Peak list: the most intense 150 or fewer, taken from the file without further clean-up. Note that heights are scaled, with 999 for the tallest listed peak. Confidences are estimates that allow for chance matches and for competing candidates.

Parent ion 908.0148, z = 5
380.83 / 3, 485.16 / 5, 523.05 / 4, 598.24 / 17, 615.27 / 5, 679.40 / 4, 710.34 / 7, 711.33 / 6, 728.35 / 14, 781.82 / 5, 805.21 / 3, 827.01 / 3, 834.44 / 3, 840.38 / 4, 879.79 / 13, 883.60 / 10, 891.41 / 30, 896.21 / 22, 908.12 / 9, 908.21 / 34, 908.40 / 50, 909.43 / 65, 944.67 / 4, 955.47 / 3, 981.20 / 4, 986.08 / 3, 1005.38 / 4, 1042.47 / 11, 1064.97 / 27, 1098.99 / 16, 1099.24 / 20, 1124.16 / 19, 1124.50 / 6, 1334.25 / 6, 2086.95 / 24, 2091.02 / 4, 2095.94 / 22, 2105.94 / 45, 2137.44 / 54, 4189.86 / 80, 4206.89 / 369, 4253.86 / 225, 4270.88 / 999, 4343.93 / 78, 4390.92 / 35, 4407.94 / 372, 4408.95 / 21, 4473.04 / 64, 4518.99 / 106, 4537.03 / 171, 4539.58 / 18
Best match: unassigned
Neutral mass: 4535.038 Da

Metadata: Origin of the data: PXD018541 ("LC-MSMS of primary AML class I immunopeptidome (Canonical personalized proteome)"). The sample material stems from Homo sapiens. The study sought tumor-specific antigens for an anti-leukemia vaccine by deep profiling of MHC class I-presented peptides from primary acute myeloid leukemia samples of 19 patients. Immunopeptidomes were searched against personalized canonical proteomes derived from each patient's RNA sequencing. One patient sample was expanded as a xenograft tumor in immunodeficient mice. Conditions of this sample: material: leukemic blasts; clinical group: acute myeloid leukemia; extract: MHC class I peptides. The experiment did not involve protease digestion of the sample. The mass spectrometer used for acquisition was Q Exactive HF.